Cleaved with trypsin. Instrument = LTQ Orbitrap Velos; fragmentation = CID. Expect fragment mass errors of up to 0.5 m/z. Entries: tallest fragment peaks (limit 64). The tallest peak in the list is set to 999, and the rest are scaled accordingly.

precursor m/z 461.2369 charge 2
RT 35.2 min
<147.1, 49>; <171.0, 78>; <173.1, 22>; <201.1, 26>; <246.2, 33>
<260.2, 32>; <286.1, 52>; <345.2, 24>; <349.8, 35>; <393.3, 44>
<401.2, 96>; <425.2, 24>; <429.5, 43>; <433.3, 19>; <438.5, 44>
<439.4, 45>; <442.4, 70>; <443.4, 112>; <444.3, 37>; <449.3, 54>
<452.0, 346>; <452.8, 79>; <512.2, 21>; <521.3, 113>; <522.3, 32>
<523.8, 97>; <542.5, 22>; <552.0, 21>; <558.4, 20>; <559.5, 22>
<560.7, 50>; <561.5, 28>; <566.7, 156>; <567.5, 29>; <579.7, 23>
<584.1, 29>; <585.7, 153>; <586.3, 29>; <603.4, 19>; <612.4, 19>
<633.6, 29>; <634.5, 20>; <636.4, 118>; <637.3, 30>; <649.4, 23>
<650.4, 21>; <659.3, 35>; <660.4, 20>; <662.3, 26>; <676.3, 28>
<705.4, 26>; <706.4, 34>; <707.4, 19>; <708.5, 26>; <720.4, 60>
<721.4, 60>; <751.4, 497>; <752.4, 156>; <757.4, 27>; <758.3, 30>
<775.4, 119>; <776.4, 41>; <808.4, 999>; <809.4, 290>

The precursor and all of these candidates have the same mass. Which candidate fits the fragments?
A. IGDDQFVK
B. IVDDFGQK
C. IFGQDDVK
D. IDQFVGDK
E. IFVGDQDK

Answer: A
Series b and y, matched ions: 12 for A, 4 for B, 6 for C, 5 for D and 4 for E.

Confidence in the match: 99%
Annotation: 147.1 y1, 246.2 y2, 393.3 y3, 521.3 y4, 636.4 y5, 751.4 y6, 808.4 y7, 171.0 b2, 286.1 b3, 401.2 b4, 676.3 b6, 775.4 b7, 512.2 b5-17, 659.3 b6-17, 757.4 b7-18, 758.3 b7-17, 452.0 parent-18^2, 522.3 y4+i, 637.3 y5+i, 752.4 y6+i, 776.4 b7+i, 809.4 y7+i